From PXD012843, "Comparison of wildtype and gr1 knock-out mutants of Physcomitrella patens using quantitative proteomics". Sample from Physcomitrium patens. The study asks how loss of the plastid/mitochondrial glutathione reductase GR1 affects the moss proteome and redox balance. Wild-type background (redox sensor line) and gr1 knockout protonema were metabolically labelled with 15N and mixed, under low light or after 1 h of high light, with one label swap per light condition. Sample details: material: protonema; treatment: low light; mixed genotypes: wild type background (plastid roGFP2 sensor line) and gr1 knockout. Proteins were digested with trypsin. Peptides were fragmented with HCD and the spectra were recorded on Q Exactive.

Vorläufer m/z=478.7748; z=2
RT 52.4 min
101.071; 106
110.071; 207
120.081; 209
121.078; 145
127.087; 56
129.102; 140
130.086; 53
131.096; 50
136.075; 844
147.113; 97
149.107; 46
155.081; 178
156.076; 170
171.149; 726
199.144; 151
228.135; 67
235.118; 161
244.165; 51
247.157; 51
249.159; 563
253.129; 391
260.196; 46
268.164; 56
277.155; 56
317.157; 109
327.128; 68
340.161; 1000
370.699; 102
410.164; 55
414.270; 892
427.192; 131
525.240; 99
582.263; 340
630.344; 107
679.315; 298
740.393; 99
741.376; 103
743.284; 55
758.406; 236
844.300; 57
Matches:
* VVQTDPGLK (0.99)
Modified residues: none; Formula: C42H73N11O14; Monoisotopic mass: 955.5338 Da; Mass error: +1.3 ppm; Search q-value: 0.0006; Source protein: Elongation factor P (LOC112276082, A0A2K1IJX0); Location: 187-195; Order not fixed by the main ion series: T4-D5, P6-G7
Identified fragments: y1 (147.113) | y2 (260.196) | y4 (414.270) | y6 (630.344) | y7 (758.406) | b2 (199.144) | y1-H2O (129.102) | y1-NH3 (130.086) | y7-H2O (740.393) | y7-NH3 (741.376) | y7-H2O^2 (370.699) | a2 (171.149) | int(PGL) (268.164) | Q immonium (101.071)